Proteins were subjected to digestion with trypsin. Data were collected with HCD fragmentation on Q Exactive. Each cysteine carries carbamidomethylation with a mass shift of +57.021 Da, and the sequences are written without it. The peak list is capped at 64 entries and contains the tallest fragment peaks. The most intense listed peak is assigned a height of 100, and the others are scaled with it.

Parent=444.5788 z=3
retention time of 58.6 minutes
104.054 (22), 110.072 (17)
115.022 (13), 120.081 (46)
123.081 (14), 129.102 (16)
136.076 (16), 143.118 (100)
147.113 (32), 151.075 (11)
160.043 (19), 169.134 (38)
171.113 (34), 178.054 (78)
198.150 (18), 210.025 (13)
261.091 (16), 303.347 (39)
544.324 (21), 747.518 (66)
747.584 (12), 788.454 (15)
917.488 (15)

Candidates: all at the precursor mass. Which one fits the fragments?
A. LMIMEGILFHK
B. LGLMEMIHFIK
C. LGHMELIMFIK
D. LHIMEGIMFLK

The answer is B, LGLMEMIHFIK. Looking at matched b and y ions, we get 2 for A, 5 for B, 2 for C and 1 for D.

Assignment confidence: confident
Labelled peaks: 147.113 -> y1, 544.324 -> y4, 788.454 -> y6, 917.488 -> y7, 171.113 -> b2, 129.102 -> y1-H2O, 143.118 -> a2, 261.091 -> ME internal, 104.054 -> immonium M, 110.072 -> immonium H, 120.081 -> immonium F